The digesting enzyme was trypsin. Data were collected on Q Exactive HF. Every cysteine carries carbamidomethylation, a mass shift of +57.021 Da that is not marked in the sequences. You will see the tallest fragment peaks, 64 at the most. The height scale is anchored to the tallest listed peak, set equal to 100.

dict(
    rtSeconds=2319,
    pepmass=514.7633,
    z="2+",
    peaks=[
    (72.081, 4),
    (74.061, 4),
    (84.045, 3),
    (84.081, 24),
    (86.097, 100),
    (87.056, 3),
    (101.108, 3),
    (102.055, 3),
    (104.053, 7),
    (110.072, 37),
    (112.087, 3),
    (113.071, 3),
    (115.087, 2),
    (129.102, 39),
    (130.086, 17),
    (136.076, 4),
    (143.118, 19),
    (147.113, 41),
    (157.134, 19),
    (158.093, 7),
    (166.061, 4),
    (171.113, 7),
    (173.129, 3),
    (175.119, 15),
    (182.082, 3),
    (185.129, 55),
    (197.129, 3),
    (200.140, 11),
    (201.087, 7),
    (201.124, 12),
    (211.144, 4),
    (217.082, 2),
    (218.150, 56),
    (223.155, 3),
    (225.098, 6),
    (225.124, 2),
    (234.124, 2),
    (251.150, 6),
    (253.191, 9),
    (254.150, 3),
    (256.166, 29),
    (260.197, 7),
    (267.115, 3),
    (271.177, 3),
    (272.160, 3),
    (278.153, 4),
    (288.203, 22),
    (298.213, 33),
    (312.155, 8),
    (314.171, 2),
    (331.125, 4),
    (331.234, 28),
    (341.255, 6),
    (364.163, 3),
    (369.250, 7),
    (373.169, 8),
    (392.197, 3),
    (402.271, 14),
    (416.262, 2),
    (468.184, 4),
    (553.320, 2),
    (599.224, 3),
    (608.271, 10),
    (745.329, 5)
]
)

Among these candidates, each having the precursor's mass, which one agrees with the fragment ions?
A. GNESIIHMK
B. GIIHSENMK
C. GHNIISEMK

B

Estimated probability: 0.99
Identified fragments:
m/z 84.045: E-H2O immonium
m/z 84.081: K-NH3 immonium
m/z 86.097: L/I immonium
m/z 87.056: N immonium
m/z 101.108: K immonium
m/z 102.055: E immonium
m/z 104.053: M immonium
m/z 110.072: H immonium
m/z 129.102: y1-H2O
m/z 130.086: y1-NH3
m/z 143.118: a2
m/z 147.113: y1
m/z 171.113: b2
m/z 278.153: y2
m/z 331.125: internal SEN
m/z 364.163: y6-H2O^2
m/z 373.169: y6^2
m/z 392.197: y3
m/z 468.184: internal HSEN
m/z 608.271: y5
m/z 745.329: y6